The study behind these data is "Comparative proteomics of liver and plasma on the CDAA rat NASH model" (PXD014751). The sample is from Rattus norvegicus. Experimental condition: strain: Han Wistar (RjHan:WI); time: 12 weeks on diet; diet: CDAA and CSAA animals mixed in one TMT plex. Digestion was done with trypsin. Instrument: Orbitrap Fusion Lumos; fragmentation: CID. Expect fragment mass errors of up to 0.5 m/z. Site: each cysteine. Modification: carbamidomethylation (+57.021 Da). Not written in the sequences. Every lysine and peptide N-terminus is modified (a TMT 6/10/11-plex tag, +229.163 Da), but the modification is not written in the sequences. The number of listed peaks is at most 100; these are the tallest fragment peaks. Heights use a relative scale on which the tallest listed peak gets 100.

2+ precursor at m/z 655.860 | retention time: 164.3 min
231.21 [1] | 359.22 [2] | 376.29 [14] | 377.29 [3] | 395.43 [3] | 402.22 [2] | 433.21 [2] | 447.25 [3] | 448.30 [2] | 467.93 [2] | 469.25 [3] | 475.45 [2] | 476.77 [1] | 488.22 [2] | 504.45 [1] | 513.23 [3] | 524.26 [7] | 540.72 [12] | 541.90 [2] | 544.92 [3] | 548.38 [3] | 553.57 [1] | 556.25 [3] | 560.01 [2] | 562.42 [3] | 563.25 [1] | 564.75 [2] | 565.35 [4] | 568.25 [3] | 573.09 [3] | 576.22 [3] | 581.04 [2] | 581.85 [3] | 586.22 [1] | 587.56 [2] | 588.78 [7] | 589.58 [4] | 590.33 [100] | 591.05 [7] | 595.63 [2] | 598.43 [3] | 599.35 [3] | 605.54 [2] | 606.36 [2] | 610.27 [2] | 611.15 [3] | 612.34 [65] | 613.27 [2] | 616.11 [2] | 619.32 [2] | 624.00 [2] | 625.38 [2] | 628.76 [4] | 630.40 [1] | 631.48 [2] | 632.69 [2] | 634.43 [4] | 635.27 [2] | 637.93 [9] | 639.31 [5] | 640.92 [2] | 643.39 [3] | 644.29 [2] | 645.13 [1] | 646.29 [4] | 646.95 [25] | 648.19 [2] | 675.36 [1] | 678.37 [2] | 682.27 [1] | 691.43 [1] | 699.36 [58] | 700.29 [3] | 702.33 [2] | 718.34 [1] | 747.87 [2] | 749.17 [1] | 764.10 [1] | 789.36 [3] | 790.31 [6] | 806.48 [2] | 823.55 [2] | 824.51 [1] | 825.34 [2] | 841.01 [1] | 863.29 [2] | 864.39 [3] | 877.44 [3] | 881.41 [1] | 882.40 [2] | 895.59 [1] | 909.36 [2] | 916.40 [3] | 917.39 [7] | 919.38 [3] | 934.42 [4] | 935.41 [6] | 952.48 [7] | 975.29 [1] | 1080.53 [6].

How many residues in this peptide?
The peptide has 10 residues.

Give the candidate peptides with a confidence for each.
#1 GDPIPNEQVL | 0.99

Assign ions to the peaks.
402.22 = b2, 612.34 = b4, 613.27 = b4 iso1, 646.95 = precursor-H2O++, 699.36 = y6, 700.29 = y6 iso1, 806.48 = b6-NH3, 823.55 = b6, 824.51 = b6 iso1, 934.42 = b7-H2O, 935.41 = b7-NH3, 952.48 = b7, 1080.53 = b8

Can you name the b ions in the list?
b2, b4, b6, b7 and b8.

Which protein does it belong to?
Alpha-1-inhibitor 3 (A1i3, P14046), residues 374 to 383; number of other genes with the same peptide: 1.

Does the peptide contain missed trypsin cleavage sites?
None.

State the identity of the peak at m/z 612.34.
m/z 612.34 is identified as b4, representing the first 4 residues (GDPI), charge 1+.